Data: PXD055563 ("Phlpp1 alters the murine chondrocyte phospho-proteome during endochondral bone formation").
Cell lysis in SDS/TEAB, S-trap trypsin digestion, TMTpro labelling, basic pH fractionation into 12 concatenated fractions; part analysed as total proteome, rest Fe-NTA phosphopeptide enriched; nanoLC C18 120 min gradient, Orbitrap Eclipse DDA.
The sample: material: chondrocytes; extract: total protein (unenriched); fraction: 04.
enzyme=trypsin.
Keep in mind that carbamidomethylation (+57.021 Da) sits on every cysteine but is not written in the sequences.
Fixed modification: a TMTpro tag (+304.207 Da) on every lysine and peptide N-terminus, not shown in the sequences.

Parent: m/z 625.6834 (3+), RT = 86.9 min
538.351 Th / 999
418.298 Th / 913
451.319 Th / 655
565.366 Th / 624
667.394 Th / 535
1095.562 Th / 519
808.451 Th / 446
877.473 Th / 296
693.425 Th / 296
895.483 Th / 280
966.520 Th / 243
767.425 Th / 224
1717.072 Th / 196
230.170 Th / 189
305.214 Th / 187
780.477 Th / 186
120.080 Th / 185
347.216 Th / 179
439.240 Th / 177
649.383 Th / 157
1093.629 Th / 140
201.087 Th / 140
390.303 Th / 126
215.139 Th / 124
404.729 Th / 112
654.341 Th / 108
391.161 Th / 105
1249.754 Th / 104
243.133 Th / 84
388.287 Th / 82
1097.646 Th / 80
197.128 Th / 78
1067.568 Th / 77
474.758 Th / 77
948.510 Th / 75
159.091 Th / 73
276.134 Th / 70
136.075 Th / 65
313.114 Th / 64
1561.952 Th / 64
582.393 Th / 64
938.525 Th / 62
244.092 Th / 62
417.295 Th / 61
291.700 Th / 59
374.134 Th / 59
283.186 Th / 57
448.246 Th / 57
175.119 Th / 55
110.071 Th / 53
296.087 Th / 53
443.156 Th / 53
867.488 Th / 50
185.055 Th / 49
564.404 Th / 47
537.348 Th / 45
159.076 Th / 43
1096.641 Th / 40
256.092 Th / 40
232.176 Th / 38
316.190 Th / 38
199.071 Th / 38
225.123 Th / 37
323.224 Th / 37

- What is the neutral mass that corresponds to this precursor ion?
  Subtract 1.00728 from the m/z and multiply the result by 3: 1874.028 Da.

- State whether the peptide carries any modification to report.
  No, none to report.

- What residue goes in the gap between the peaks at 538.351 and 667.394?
  The spacing of 129.043 matches glutamate (E), whose residue mass is 129.043.

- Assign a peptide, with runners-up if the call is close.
  IFQDSAELESK
Match probability: 0.99

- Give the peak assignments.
  y2 538.351 | b1 418.298 | y1 451.319 | b2 565.366 | y3 667.394 | b7 1095.562 | b4 808.451 | b5-H2O 877.473 | b3 693.425 | b5 895.483 | b6 966.520 | intact tag 305.214 | y4 780.477 | Imm-F 120.080 | y3-H2O 649.383 | internal AE 201.087 | a1 390.303 | internal EL-CO 215.139 | internal FQD 391.161 | internal EL 243.133 | a7 1067.568 | b6-H2O 948.510 | internal FQ 276.134 | a6 938.525 | internal QD 244.092 | a5 867.488 | internal SA 159.076 | internal EL-H2O 225.123

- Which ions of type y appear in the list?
  y1, y2, y3 and y4.